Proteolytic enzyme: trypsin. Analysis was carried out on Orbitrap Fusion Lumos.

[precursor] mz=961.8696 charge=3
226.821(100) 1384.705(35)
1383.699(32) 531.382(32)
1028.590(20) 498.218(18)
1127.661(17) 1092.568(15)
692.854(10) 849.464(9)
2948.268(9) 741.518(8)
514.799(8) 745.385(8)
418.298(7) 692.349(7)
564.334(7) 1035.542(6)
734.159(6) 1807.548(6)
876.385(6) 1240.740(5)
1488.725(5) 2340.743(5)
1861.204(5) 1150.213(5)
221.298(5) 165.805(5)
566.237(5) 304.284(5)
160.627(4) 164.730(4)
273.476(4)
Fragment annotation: 1035.542 is y9, 1092.568 is y10, 1383.699 is y13, 692.349 is y13²⁺, 418.298 is b1, 531.382 is b2, 741.518 is b4, 1028.590 is b7, 1127.661 is b8, 1240.740 is b9, 498.218 is int PLGDD, 692.854 is y13²⁺ M+1, 1384.705 is y13 M+1
Peptide call: [+304.2071]-LLPLGDDVIFIPGHGPLSTLGYER
Confidence: 0.90
Modified residues: a TMTpro tag on the N-terminus | Theoretical neutral mass: 2882.5867 Da | Precursor mass error: +0.1 ppm | Intensity explained: 50% | Backbone bonds with an ion: 9 of 23 | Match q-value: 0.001 | Neutral mass: 2882.587 Da | Order not fixed by the main ion series: P3-L4, G5-D7, F10-I11, P12-H14, P16-R24